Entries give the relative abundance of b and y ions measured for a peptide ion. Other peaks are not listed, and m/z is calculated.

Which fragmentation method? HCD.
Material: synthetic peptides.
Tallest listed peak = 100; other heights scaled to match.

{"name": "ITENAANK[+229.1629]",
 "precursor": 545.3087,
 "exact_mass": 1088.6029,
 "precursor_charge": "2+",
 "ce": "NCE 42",
 "mz": [215.139, 376.276, 490.319, 561.356, 632.393, 746.436, 875.478],
 "intensity": [19, 61, 100, 91, 39, 31, 11],
 "label": ["b2", "y1", "y2", "y3", "y4", "y5", "y6"]}

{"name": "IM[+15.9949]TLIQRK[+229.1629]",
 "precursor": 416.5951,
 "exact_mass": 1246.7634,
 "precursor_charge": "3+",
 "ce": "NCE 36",
 "mz": [261.127, 266.692, 330.721, 376.276, 387.263, 443.805, 494.329, 567.847],
 "intensity": [5, 5, 6, 58, 24, 38, 100, 23],
 "label": ["b2", "y2++", "y3++", "y1", "y4++", "y5++", "y6++", "y7++"]}

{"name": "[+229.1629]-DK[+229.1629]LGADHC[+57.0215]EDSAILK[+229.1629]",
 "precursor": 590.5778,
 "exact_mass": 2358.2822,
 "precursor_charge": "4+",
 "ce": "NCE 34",
 "mz": [245.184, 345.197, 351.731, 376.276, 399.233, 408.273, 436.784, 452.576, 472.302, 489.360, 495.590, 529.816, 533.933, 553.285, 562.943, 586.622, 598.345, 602.444, 624.317, 673.481, 678.361, 742.882, 760.513, 800.396, 843.911, 875.540, 879.430, 1004.583, 1058.625],
 "intensity": [2, 4, 2, 65, 13, 2, 2, 22, 4, 100, 29, 92, 88, 3, 46, 18, 41, 35, 1, 12, 3, 2, 10, 6, 4, 7, 5, 3, 2],
 "label": ["y2++", "b1", "b2++", "y1", "b7+++", "b3++", "b4++", "b8+++", "b5++", "y2", "b9+++", "b6++", "b10+++", "y13+++", "b11+++", "b12+++", "b7++", "y3", "b13+++", "y4", "b8++", "b9++", "y5", "b10++", "b11++", "y6", "b12++", "y7", "b6"]}

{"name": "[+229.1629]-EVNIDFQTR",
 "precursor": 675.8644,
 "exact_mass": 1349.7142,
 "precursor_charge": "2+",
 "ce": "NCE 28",
 "mz": [175.119, 359.213, 551.294, 800.435],
 "intensity": [12, 25, 100, 62],
 "label": ["y1", "b1", "y4", "b5"]}

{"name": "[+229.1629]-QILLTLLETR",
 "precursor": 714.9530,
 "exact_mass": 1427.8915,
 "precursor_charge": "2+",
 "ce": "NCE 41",
 "mz": [175.119, 276.167, 316.192, 358.229, 405.209, 471.313, 518.293, 584.397, 631.377, 697.481, 732.425, 798.529, 845.509, 911.613, 958.593, 1024.697, 1071.677, 1153.739],
 "intensity": [49, 100, 3, 96, 6, 59, 7, 62, 9, 43, 15, 47, 18, 17, 27, 7, 27, 4],
 "label": ["y1", "y2", "y5++", "b1", "y3", "b2", "y4", "b3", "y5", "b4", "y6", "b5", "y7", "b6", "y8", "b7", "y9", "b8"]}

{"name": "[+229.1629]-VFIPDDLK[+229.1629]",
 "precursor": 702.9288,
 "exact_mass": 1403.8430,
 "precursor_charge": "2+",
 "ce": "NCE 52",
 "mz": [329.239, 376.276, 476.307, 489.360, 589.391, 604.387, 719.414, 816.466],
 "intensity": [100, 15, 30, 10, 2, 3, 1, 2],
 "label": ["b1", "y1", "b2", "y2", "b3", "y3", "y4", "y5"]}

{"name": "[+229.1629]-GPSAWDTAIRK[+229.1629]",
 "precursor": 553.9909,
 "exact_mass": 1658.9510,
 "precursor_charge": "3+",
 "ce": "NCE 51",
 "mz": [287.192, 323.234, 358.753, 376.276, 384.244, 409.276, 471.276, 532.377, 542.314, 716.498, 728.393, 817.546, 843.420, 932.573, 944.468, 1015.505, 1118.652, 1128.589, 1276.721],
 "intensity": [59, 2, 4, 89, 5, 20, 75, 4, 100, 2, 11, 12, 51, 6, 12, 5, 4, 5, 4],
 "label": ["b1", "y3++", "y4++", "y1", "b2", "y5++", "b3", "y2", "b4", "y4", "b5", "y5", "b6", "y6", "b7", "b8", "y7", "b9", "y9"]}

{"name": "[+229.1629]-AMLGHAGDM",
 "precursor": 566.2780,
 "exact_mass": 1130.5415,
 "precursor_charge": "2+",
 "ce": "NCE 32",
 "mz": [150.058, 265.085, 301.207, 322.107, 370.210, 393.144, 405.728, 432.248, 434.239, 491.753, 530.203, 545.332, 587.224, 602.353, 739.412],
 "intensity": [4, 8, 5, 2, 69, 4, 23, 11, 17, 59, 4, 18, 2, 100, 16],
 "label": ["y1", "y2", "b1", "y3", "b5++", "y4", "b6++", "b2", "b7++", "b8++", "y5", "b3", "y6", "b4", "b5"]}

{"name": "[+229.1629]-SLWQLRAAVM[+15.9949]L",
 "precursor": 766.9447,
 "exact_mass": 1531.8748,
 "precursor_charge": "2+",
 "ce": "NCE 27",
 "mz": [279.137, 317.202, 430.286, 507.308, 616.366, 627.880, 701.397, 744.424, 1103.603],
 "intensity": [33, 17, 33, 17, 17, 33, 100, 17, 17],
 "label": ["y2", "b1", "b2", "b6++", "b3", "b9++", "b10++", "b4", "y9"]}